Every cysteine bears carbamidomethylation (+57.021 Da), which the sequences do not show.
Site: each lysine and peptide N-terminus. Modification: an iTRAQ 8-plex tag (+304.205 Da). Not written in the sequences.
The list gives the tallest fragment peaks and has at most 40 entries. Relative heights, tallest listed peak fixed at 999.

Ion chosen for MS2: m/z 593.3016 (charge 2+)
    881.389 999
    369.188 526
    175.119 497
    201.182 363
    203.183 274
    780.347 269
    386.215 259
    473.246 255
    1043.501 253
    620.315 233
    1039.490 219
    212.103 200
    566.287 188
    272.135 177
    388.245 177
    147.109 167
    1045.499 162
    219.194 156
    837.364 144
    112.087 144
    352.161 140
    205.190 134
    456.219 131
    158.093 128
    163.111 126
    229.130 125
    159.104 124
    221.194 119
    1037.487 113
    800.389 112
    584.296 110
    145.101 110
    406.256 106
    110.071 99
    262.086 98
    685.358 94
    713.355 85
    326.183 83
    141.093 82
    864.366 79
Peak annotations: 175.12 (y1+) | 386.22 (y3+) | 473.25 (y4+) | 620.32 (y5+) | 780.35 (y6+) | 406.26 (b1+) | 566.29 (b2+) | 713.36 (b3+) | 800.39 (b4+) | 158.09 (y1-NH3+) | 272.14 (y2-NH3+) | 369.19 (y3-NH3+) | 456.22 (y4-NH3+) | 685.36 (a3+) | 584.30 (precursor-H2O++) | 212.10 (int PN) | 112.09 (immonium R-NH3)
ID: TCFSPNR
ID confidence: confident, 99%
Modifications: only the fixed ones | Chemical formula: C43[13C]7H80N15[15N]O15S | Precursor mass error: -2.4 ppm | Intensity explained: 45% | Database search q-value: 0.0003 | Precursor neutral mass: 1184.589 Da | Residues whose order the peaks leave open: P5-N6

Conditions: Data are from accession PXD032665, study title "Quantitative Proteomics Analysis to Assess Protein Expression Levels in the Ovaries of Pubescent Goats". Source species: Capra hircus. Experimental condition: strain: Anhui white goat; material: ovary; itraq mix: prepubertal and pubertal ovaries. The proteins underwent trypsin digestion. These spectra were measured on Q Exactive HF.